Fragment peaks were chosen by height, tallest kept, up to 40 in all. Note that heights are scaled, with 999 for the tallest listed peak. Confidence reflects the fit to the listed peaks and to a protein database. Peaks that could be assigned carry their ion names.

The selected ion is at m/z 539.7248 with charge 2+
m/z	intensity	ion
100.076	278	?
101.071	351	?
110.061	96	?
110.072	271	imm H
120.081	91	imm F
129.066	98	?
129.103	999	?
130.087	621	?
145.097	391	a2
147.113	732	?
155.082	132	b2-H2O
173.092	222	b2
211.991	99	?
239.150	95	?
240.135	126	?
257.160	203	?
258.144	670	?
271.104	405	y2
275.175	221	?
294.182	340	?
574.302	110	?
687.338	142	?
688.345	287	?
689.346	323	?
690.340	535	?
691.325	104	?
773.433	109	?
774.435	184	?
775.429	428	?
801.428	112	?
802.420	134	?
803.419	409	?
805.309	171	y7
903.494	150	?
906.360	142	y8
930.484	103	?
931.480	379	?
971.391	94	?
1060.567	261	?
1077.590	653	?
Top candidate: ATTDGTNFHD
Assignment confidence: high
Formula: C44H63N13O19; Calculated monoisotopic mass: 1077.4363 Da; Precursor mass error: -1.2 ppm; Backbone bonds with an ion: 3 of 9; Taxon: Bacillus subtilis

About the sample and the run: Sampled organism(s): Bacillus subtilis subsp. subtilis str. 168. Sample details: strain: 168. Cleavage enzyme: trypsin. Acquisition was done on Q Exactive.